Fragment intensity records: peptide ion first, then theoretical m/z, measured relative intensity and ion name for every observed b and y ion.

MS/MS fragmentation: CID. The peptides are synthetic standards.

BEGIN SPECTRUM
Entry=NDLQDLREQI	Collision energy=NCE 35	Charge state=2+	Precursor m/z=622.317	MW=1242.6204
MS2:
230.077 104 = b2, 260.160 39 = y2, 343.161 337 = b3
389.203 91 = y3, 428.220 26 = b7^2, 451.241 13 = y7^2
471.220 143 = b4, 492.741 143 = b8^2, 507.783 130 = y8^2
545.304 350 = y4, 556.770 999 = b9^2, 565.296 104 = y9^2
586.247 195 = b5, 658.388 143 = y5, 699.331 156 = b6
773.415 337 = y6, 855.432 272 = b7, 901.474 350 = y7
984.474 117 = b8, 1014.558 78 = y8, 1112.533 52 = b9
END SPECTRUM

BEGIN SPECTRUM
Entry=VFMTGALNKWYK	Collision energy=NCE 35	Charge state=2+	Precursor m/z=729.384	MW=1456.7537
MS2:
247.144 40 = b2, 310.176 40 = y2, 461.761 20 = y7^2
479.232 20 = b4, 490.272 20 = y8^2, 496.255 50 = y3
536.254 20 = b5, 540.795 100 = y9^2, 574.800 20 = b10^2
606.316 140 = y10^2, 607.291 90 = b6, 624.350 50 = y4
656.331 40 = b11^2, 679.850 110 = y11^2, 720.375 999 = b7
738.393 50 = y5, 834.418 20 = b8, 851.477 70 = y6
922.515 50 = y7, 962.513 40 = b9, 979.536 150 = y8
1080.584 130 = y9, 1148.592 60 = b10, 1211.624 90 = y10
1311.655 70 = b11
END SPECTRUM

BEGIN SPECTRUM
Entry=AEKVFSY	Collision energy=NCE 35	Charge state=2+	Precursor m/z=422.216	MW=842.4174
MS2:
182.081 420 = y1, 201.087 320 = b2, 269.113 330 = y2
329.182 60 = b3, 331.679 30 = b6^2, 386.697 20 = y6^2
416.182 130 = y3, 428.250 80 = b4, 515.250 100 = y4
575.319 320 = b5, 643.345 999 = y5, 662.351 539 = b6
772.388 70 = y6
END SPECTRUM

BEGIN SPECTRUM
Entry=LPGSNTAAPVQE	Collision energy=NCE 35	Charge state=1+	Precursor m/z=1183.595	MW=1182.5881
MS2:
469.241 40 = b5, 472.240 470 = y4, 543.277 310 = y5
570.288 80 = b6, 614.314 50 = y6, 641.325 140 = b7
712.362 999 = b8, 715.362 40 = y7, 809.415 20 = b9
829.405 40 = y8, 908.484 599 = b10, 916.437 20 = y9
973.458 140 = y10, 1036.542 619 = b11, 1070.511 220 = y11
END SPECTRUM

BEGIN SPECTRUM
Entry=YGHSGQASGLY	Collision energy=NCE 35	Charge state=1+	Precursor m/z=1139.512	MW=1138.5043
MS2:
445.183 20 = b4, 502.204 10 = b5, 630.263 110 = b6
695.336 20 = y7, 701.300 180 = b7, 782.368 50 = y8
788.332 150 = b8, 845.354 110 = b9, 919.427 440 = y9
958.438 999 = b10, 976.448 50 = y10
END SPECTRUM

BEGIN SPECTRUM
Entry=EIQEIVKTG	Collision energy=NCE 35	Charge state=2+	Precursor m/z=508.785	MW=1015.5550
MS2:
177.087 166 = y2, 305.182 749 = y3, 387.721 166 = y7^2
404.250 416 = y4, 471.269 999 = b8^2, 500.235 916 = b4
517.334 166 = y5, 613.319 166 = b5, 646.377 250 = y6
712.388 333 = b6, 774.436 166 = y7, 840.483 166 = b7
END SPECTRUM

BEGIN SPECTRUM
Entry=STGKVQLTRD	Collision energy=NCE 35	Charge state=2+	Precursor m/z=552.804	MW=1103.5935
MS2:
189.087 31 = b2, 290.146 156 = y2, 357.711 62 = b7^2
374.203 250 = b4, 391.194 219 = y3, 408.235 16 = b8^2
430.253 219 = y7^2, 458.764 890 = y8^2, 473.272 484 = b5
486.285 937 = b9^2, 504.278 531 = y4, 509.288 297 = y9^2
601.330 94 = b6, 632.336 905 = y5, 714.414 156 = b7
731.405 999 = y6, 815.462 47 = b8, 859.500 31 = y7
916.521 125 = y8
END SPECTRUM

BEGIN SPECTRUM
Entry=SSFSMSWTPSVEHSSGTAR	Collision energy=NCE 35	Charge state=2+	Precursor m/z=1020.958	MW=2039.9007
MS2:
404.225 10 = y4, 491.257 30 = y5, 540.212 10 = b5
564.276 20 = y11^2, 578.289 70 = y6, 627.244 20 = b6
707.839 20 = y13^2, 715.348 130 = y7, 751.355 60 = y14^2
813.324 20 = b7, 816.875 20 = y15^2, 844.391 160 = y8
860.391 80 = y16^2, 898.383 10 = b17^2, 914.371 50 = b8
933.902 50 = b18^2, 943.459 30 = y9, 977.442 20 = y18^2
1030.491 40 = y10, 1127.544 999 = y11, 1197.525 10 = b11
1228.592 370 = y12, 1326.567 10 = b12, 1414.671 120 = y13
1463.626 40 = b13, 1501.703 100 = y14, 1550.658 20 = b14
1632.744 10 = y15
END SPECTRUM

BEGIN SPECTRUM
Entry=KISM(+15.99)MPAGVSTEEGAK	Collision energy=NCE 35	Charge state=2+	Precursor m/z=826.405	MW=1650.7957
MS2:
404.214 111 = y4, 416.706 55 = b8^2, 474.735 55 = y10^2
523.262 55 = y11^2, 607.294 166 = b5, 624.802 55 = b12^2
634.304 111 = y6, 662.300 111 = y13^2, 689.323 166 = b13^2
704.347 111 = b6, 705.816 111 = y14^2, 721.336 389 = y7
753.352 222 = b15^2, 762.358 999 = y15^2, 775.384 166 = b7
877.426 111 = y9, 931.474 166 = b9, 948.463 111 = y10
1045.516 999 = y11, 1119.554 55 = b11, 1176.557 278 = y12
1248.596 55 = b12, 1377.639 111 = b13, 1410.624 222 = y14
1505.697 111 = b15, 1523.708 166 = y15
END SPECTRUM

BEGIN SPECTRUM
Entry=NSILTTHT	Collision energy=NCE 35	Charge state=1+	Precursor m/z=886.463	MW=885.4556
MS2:
257.124 111 = y2, 315.166 111 = b3, 358.172 233 = y3
428.250 89 = b4, 459.220 377 = y4, 529.298 55 = b5
572.304 366 = y5, 630.346 78 = b6, 685.388 189 = y6
767.405 999 = b7, 772.420 100 = y7
END SPECTRUM

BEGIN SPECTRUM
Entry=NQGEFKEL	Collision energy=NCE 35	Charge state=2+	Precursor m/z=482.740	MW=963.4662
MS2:
243.109 480 = b2, 261.145 40 = y2, 300.130 30 = b3
352.672 20 = b6^2, 361.690 70 = y6^2, 389.239 100 = y3
417.193 170 = b7^2, 425.719 90 = y7^2, 429.173 140 = b4
536.308 220 = y4, 576.241 60 = b5, 665.350 60 = y5
704.336 160 = b6, 722.372 999 = y6, 833.379 180 = b7
END SPECTRUM